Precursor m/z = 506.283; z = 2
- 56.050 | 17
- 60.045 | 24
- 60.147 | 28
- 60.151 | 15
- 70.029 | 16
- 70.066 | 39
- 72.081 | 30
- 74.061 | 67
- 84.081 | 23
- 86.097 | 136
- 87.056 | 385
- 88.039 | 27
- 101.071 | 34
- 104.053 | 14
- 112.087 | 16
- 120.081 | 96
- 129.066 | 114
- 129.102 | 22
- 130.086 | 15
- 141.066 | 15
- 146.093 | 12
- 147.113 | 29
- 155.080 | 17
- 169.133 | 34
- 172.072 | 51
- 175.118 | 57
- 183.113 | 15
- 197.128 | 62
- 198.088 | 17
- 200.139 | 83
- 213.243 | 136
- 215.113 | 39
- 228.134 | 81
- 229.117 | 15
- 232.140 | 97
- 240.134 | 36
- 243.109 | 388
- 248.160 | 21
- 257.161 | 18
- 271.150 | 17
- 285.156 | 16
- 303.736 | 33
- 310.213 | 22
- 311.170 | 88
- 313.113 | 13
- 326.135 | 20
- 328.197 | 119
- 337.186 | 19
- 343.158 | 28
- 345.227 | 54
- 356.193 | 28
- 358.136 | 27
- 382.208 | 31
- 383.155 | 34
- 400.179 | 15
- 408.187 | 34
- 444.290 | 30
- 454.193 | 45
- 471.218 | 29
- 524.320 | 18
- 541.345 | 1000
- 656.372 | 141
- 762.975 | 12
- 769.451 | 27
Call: AGNLDPVIGR 0.99
PTMs: none | Elemental formula: C43H74N14O14 | Calculated mass: 1010.5509 Da | Matched intensity: 77% | Backbone bonds with an ion: 8 of 9 | Species: Fructobacillus tropaeoli | Observed mass: 1010.551 Da | Residues whose order the peaks leave open: A1-G2
Assignments: 70.07 is immonium P, 72.08 is immonium V, 86.10 is immonium L/I, 87.06 is immonium N, 88.04 is immonium D, 101.07 is a2, 112.09 is immonium R-NH3, 129.07 is b2, 169.13 is internal-PV-CO, 172.07 is internal-GN, 175.12 is y1, 197.13 is internal-PV, 200.14 is internal-NL-CO, 215.11 is a3, 228.13 is internal-NL, 229.12 is internal-LD, 232.14 is y2, 243.11 is b3, 285.16 is internal-GNL, 310.21 is internal-PVI, 328.20 is y3-NH3, 343.16 is internal-NLD, 345.23 is y3, 356.19 is b4, 400.18 is internal-GNLD, 444.29 is y4, 454.19 is b5-NH3, 471.22 is b5, 524.32 is y5-NH3, 541.35 is y5, 656.37 is y6, 769.45 is y7

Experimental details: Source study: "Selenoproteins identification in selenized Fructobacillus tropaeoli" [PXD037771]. Organism: Fructobacillus tropaeoli. Sample conditions: strain: CRL 2034; material: cell-free extract; medium: MRSf; time: 24 h growth; extract: size-exclusion chromatography selenium peak fraction, trypsin digest. Digestion of the proteins employed trypsin. MS instrument: Q Exactive HF | fragmentation: HCD.